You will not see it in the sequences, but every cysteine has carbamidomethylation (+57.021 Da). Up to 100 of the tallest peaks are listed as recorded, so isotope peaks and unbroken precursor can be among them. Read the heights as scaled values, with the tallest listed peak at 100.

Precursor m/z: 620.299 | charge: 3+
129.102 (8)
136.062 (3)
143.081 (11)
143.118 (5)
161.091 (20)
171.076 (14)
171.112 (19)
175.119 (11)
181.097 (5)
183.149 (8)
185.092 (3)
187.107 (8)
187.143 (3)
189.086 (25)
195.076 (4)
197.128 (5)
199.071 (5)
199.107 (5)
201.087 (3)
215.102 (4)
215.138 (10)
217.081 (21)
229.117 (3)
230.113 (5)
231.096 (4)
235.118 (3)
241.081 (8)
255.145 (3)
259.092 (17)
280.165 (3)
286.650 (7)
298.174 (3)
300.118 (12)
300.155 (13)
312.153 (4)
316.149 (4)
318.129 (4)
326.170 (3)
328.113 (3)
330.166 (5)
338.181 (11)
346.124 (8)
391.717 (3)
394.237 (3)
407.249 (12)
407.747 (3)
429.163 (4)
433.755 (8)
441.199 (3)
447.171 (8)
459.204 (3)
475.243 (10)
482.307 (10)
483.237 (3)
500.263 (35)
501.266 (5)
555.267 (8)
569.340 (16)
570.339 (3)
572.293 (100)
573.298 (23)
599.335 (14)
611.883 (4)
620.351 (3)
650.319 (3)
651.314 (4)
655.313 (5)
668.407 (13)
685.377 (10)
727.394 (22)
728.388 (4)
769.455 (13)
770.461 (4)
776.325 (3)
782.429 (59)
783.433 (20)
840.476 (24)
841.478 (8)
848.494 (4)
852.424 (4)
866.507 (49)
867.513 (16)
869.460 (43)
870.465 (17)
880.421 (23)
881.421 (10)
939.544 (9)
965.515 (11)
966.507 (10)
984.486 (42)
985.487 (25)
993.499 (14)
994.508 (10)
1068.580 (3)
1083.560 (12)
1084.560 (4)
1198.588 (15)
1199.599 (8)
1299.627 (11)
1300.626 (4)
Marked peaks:
ion	m/z
y4	572.293
y6	782.429
y7	869.460
y8	984.486
y8 M+1	985.487
b2	189.086
y4 M+1	573.298
SE internal	217.081
a2	161.091
y6 M+1	783.433
EE internal	259.092
y7 M+1	870.465
y10	1198.588
b2-H2O	171.076
y9	1083.560
b3-H2O	300.118
y1	175.119
y2	338.181
y11	1299.627
y3	475.243
LT internal	215.138
y5	685.377
DV-CO internal	187.107
y10 M+1	1199.599
b4	447.171
SEE internal	346.124
EE-H2O internal	241.081
y4-NH3	555.267
y4(2+)	286.650
SE-H2O internal	199.071
LT-H2O internal	197.128
LTD internal	330.166
b4-H2O	429.163
EE-CO internal	231.096
TDV internal	316.149
DV internal	215.102
LTD-H2O internal	312.153
y11 M+1	1300.626
y9 M+1	1084.560
b3	318.129
SPL internal	298.174
PH internal	235.118
y6(2+)	391.717
y11(2+)	650.319
SPL-H2O internal	280.165
SP internal	185.092
SEEL internal	459.204
SEE-H2O internal	328.113
b7	776.325
LT-CO internal	187.143
First choice: TSEELTDVDSPLPHYR - 99%
Backbone bonds with an ion: 14 of 15
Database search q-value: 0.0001
Order not fixed by the main ion series: T1-S2

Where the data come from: Organisms in this study: Macaca mulatta and Rattus norvegicus. Sample conditions: material: dorsolateral prefrontal cortex; time: 7 years of age; age group: young; extract: heat-stable fraction, total lysate (unenriched). Proteolytic enzyme: trypsin. Acquisition was done on Q Exactive.